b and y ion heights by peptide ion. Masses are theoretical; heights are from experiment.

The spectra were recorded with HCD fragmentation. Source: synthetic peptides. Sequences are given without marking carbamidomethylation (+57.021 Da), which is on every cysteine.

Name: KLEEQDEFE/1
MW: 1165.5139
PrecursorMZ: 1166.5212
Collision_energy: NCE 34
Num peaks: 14
148.060 7 y1
242.186 18 b2
295.129 26 y2
371.229 46 b3
424.171 2 y3
500.271 40 b4
539.198 3 y4
628.330 37 b5
667.257 9 y5
743.357 100 b6
796.300 2 y6
872.400 50 b7
1019.468 34 b8
1038.426 1 y8

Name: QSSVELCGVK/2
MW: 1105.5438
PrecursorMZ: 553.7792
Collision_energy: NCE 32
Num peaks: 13
147.113 21 y1
216.098 11 b2
246.181 4 y2
303.130 2 b3
303.203 22 y3
402.718 2 y7^2+
463.233 35 y4
531.241 5 b5
576.317 51 y5
705.360 100 y6
804.428 23 y7
891.460 47 y8
978.492 20 y9

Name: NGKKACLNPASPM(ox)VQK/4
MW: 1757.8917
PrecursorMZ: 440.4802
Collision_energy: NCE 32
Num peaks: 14
147.113 24 y1
258.143 15 b7^3+
275.171 9 y2
309.668 32 y5^2+
374.240 12 y3
381.198 7 b11^3+
386.710 13 b7^2+
443.732 100 b8^2+
521.275 9 y4
538.269 8 b15^3+
571.293 6 b11^2+
618.328 43 y5
705.360 29 y6
772.413 8 b7

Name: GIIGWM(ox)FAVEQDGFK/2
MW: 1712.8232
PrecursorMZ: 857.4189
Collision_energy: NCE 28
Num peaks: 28
147.113 12 y1
171.113 27 b2
284.197 17 b3
294.181 5 y2
341.218 23 b4
351.203 26 y3
466.230 19 y4
527.298 15 b5
594.274 42 y10^2+
594.288 42 y5
674.333 15 b6
687.313 29 y11^2+
715.824 12 y12^2+
723.331 72 y6
772.366 82 y13^2+
821.401 13 b7
822.399 59 y7
828.908 1 y14^2+
892.439 6 b8
893.436 71 y8
991.507 7 b9
1040.505 100 y9
1120.550 2 b10
1187.540 69 y10
1248.608 1 b11
1373.620 17 y11
1430.641 58 y12
1543.725 6 y13

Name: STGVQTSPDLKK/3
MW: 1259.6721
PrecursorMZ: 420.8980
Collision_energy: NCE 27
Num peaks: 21
147.113 15 y1
189.087 39 b2
194.650 4 y3^2+
246.108 5 b3
275.208 9 y2
300.689 33 y5^2+
344.205 8 y6^2+
345.177 10 b4
388.292 19 y3
394.729 3 y7^2+
458.759 23 y8^2+
473.235 5 b5
503.319 8 y4
508.293 6 y9^2+
536.803 52 y10^2+
574.283 7 b6
587.327 13 y11^2+
600.372 100 y5
687.404 34 y6
788.451 49 y7
916.510 18 y8

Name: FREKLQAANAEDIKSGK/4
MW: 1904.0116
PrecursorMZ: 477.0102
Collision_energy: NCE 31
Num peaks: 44
147.113 11 y1
204.134 11 y2
210.134 7 y4^2+
266.676 100 y5^2+
281.161 1 b4^2+
291.166 78 y3
304.177 5 b2
315.515 1 b8^3+
324.190 16 y6^2+
337.703 12 b5^2+
353.530 1 b9^3+
388.711 3 y7^2+
401.732 4 b6^2+
419.261 65 y4
424.230 7 y8^2+
433.219 6 b3
437.251 14 b7^2+
472.769 51 b8^2+
481.251 10 y9^2+
516.770 9 y10^2+
529.791 35 b9^2+
532.345 20 y5
552.288 12 y11^2+
561.314 17 b4
565.309 35 b10^2+
567.969 2 b15^3+
586.655 1 y16^3+
586.976 4 b16^3+
616.318 3 y12^2+
629.831 9 b11^2+
647.372 37 y6
674.398 7 b5
687.344 59 b12^2+
743.886 2 b13^2+
776.415 9 y7
802.457 6 b6
847.452 5 y8
873.494 4 b7
944.531 6 b8
961.495 2 y9
1032.532 1 y10
1058.574 1 b9
1103.569 1 y11
1373.681 1 b12

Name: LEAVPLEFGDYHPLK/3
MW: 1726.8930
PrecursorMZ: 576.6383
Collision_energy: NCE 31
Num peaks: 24
147.113 10 y1
243.134 89 b2
260.197 6 y2
314.171 71 b3
329.190 2 y5^2+
357.250 52 y3
413.239 13 b4
415.214 2 y7^2+
488.748 13 y8^2+
494.309 8 y4
510.292 8 b5
553.269 2 y9^2+
609.811 6 y10^2+
623.376 4 b6
657.372 20 y5
658.338 100 y11^2+
707.872 9 y12^2+
752.419 2 b7
772.399 11 y6
829.420 41 y7
976.489 51 y8
1105.531 55 y9
1218.615 22 y10
1315.668 18 y11

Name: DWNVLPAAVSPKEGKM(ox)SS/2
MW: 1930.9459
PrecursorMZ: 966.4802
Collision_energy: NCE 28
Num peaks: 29
302.114 23 b2
340.117 3 y3
416.156 78 b3
483.732 1 y9^2+
515.225 100 b4
525.234 4 y5
568.784 1 y11^2+
604.303 1 y12^2+
628.309 32 b5
652.829 27 y13^2+
654.276 2 y6
709.371 16 y14^2+
725.362 1 b6
758.906 3 y15^2+
782.371 2 y7
796.399 1 b7
815.927 5 y16^2+
867.436 3 b8
870.443 2 b16^2+
879.424 15 y8
908.967 4 y17^2+
913.959 2 b17^2+
1053.536 1 b10
1065.525 8 y10
1136.562 7 y11
1207.599 4 y12
1304.651 89 y13
1407.727 1 b13
1417.736 9 y14

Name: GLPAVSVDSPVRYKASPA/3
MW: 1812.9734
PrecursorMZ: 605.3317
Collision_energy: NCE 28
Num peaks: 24
171.113 15 b2
187.108 48 y2
268.166 31 b3
274.140 11 y3
339.203 8 b4
345.177 2 y4
438.271 6 b5
473.272 1 y5
494.782 2 y9^2+
525.303 3 b6
538.298 50 y10^2+
595.812 19 y11^2+
636.335 2 y6
645.346 22 y12^2+
688.862 100 y13^2+
738.396 97 y14^2+
739.398 13 b8
773.915 55 y15^2+
822.441 61 y16^2+
988.557 2 y9
1075.589 3 y10
1190.616 5 y11
1289.685 3 y12
1376.717 2 y13

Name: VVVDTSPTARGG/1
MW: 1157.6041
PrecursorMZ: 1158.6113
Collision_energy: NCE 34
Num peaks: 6
199.144 8 b2
360.199 6 y4
558.299 11 y6
645.331 8 y7
746.379 100 y8
1026.558 7 b10

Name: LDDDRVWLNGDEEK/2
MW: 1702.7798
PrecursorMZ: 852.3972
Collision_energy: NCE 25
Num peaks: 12
147.113 27 y1
229.118 19 b2
405.198 17 y3
623.315 27 y10^2+
680.828 100 y11^2+
691.289 27 y6
738.342 92 y12^2+
900.421 18 b7
1013.505 23 b8
1299.596 29 b11
1428.639 34 b12
1557.682 24 b13

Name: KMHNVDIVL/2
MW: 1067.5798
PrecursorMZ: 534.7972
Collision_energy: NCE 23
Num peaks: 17
132.102 11 y1
231.170 21 y2
260.143 1 b2
344.254 1 y3
363.174 6 b6^2+
397.202 3 b3
419.716 49 b7^2+
459.281 1 y4
469.250 100 b8^2+
511.245 1 b4
558.350 1 y5
610.313 3 b5
672.393 1 y6
725.340 8 b6
809.452 1 y7
838.424 49 b7
937.492 19 b8

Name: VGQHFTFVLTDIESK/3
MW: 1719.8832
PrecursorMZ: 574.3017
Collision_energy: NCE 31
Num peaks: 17
147.113 18 y1
157.097 4 b2
234.145 22 y2
346.677 4 y6^2+
363.187 8 y3
409.203 9 b7^2+
476.271 23 y4
569.283 7 b5
591.298 35 y5
670.331 14 b6
692.346 100 y6
805.430 73 y7
811.415 5 y14^2+
817.399 70 b7
916.468 52 b8
1029.552 9 b9
1152.615 4 y10

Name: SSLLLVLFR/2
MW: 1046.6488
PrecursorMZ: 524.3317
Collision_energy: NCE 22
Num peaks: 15
175.071 14 b2
175.119 8 y1
288.155 44 b3
322.187 26 y2
380.758 5 y6^2+
401.239 45 b4
435.271 33 y3
437.300 15 y7^2+
514.324 20 b5
534.340 75 y4
613.392 11 b6
647.424 100 y5
726.476 4 b7
760.508 53 y6
873.592 19 y7